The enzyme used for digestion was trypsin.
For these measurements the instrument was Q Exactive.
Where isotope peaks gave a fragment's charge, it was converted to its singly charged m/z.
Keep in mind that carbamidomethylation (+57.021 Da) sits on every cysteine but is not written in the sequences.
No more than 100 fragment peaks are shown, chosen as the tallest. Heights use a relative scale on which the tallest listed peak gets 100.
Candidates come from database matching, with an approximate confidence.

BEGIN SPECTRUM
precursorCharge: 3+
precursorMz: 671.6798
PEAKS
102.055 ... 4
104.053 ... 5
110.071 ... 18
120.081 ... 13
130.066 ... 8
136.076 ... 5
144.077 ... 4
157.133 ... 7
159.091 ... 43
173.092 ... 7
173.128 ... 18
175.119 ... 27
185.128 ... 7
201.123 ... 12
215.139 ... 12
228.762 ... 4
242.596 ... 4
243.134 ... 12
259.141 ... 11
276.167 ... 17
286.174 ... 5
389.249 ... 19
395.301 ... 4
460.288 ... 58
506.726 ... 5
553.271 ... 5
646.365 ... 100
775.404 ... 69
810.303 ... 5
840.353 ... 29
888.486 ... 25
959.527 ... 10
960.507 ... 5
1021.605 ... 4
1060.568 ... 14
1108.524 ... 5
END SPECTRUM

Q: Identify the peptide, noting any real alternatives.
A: LSMGDHQAITALEWAITR
How sure: confident, 99%
Close rivals: none close

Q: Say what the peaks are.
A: Imm-E = 102.055, Imm-M = 104.053, Imm-H = 110.071, internal AI-CO = 157.133, Imm-W = 159.091, internal TA = 173.092, a2 = 173.128, y1 = 175.119, internal AI = 185.128, b2 = 201.123, internal IT = 215.139, internal LE = 243.134, y2-NH3 = 259.141, y2 = 276.167, internal AIT = 286.174, y3 = 389.249, y4 = 460.288, y5 = 646.365, y6 = 775.404, b8 = 840.353, y7 = 888.486, y8 = 959.527, y9 = 1060.568, b11-NH3 = 1108.524

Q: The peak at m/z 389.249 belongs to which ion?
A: Identity of m/z 389.249: y3 - the last 3 residues (ITR), charge 1+.

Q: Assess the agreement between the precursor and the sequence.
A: A theoretical m/z of 671.6789 puts the error at +1.3 ppm.

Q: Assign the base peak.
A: m/z 646.365 is labelled y5, which refers to the last 5 residues (WAITR), charge 1+.